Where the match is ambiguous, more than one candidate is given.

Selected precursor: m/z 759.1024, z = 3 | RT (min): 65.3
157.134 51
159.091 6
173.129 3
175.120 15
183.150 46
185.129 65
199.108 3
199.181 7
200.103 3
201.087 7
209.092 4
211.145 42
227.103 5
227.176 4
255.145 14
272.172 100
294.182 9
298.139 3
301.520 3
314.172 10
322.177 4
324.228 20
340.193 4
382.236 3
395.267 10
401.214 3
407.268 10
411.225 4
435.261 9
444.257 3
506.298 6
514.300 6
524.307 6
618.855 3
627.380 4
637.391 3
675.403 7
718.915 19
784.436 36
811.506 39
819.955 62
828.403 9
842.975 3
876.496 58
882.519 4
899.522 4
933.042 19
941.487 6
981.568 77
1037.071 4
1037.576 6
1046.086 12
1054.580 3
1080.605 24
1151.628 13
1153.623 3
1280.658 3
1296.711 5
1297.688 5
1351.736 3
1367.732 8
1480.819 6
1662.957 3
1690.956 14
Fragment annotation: 175.12 = y1 +R, 272.17 = y2 +P, 401.21 = y3 +E, 514.30 = y4 +L, 627.38 = y5 +L, 811.51 = y7 +AL, 1080.61 = y10 +PGD, 618.86 = y11++ +R, 675.40 = y12++ +I, 718.92 = y13++ +S, 784.44 = y14++ +M, 819.96 = y15++ +A, 876.50 = y16++ +L, 933.04 = y17++ +L, 981.57 = y18++ +P, 1046.09 = y19++ +E, 185.13 = b2 +LA, 314.17 = b3 +E, 411.23 = b4 +P, 524.31 = b5 +L, 637.39 = b6 +L, 255.15 = y2-NH3, 1037.58 = y19-NH3++, 506.30 = b5-H2O, 157.13 = a2, 183.15 = PL-CO internal, 199.11 = EP-CO internal, 199.18 = LL-CO internal, 201.09 = AE internal, 209.09 = EP-H2O internal, 211.15 = PL internal, 227.10 = EP internal, 227.18 = LL internal, 298.14 = AEP internal, 324.23 = PLL internal, 395.27 = PLLA internal
Possible sequences:
1. LAEPLLAMSIRPGDALLLEPR | 0.99
PTMs: none | Molecular formula: C102H175N27O29S | Calculated mass: 2274.2770 Da | Error: +3.7 ppm | Share of listed intensity explained: 84% | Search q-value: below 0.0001 | Neutral mass: 2274.285 Da

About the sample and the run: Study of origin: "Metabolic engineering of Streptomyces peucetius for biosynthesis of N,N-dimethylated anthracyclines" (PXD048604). The sample was obtained from Streptomyces peucetius subsp. caesius. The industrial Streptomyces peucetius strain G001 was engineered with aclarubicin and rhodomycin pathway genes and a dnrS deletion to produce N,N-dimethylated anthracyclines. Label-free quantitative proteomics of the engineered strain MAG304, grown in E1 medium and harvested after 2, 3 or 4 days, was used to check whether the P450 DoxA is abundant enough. The peptides come from proteins digested with trypsin. Setup: Q Exactive HF, HCD.